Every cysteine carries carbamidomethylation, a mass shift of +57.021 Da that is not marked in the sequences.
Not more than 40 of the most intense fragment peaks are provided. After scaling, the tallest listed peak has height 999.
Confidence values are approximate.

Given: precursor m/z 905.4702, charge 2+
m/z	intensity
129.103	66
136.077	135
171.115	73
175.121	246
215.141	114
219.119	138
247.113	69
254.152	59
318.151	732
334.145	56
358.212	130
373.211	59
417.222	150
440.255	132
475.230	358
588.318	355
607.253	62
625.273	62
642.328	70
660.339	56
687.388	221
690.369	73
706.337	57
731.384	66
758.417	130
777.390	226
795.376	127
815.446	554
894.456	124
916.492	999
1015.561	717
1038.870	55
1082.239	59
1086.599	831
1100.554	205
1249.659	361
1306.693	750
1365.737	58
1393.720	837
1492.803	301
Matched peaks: 916.492 [y9], 1393.720 [y14], 1086.599 [y11], 1306.693 [y13], 318.151 [b3], 1015.561 [y10], 815.446 [y8], 1249.659 [y12], 475.230 [y4], 588.318 [y5], 1492.803 [y15], 175.121 [y1], 687.388 [y6], 417.222 [b4], 219.119 [int. M[Oxidation]V-CO], 136.077 [Y immonium], 440.255 [b5-CH4SO], 758.417 [y7], 795.376 [b8], 894.456 [b9], 171.115 [b2], 247.113 [int. M[Oxidation]V], 731.384 [b8-CH4SO], 254.152 [b3-CH4SO], 706.337 [b7-H2O], 660.339 [b7-CH4SO], 334.145 [int. M[Oxidation]VS]
Possible peptides: {"GLM[Oxidation]VSGYAVTGAVLGQDR": "99%"}
PTMs: oxidation on M3
Molecular formula: C77H128N22O26S
Calculated monoisotopic mass: 1808.9091 Da
Mass error: +9.3 ppm
Intensity explained: 87%
From protein: Spermatogenesis-associated protein 20 (SPATA20, Q8TB22)
Protein positions: 510-527
Order not shown by the fragments: G1-L2, G15-D17

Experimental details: Source organism: Homo sapiens. Fragment ions were generated by HCD.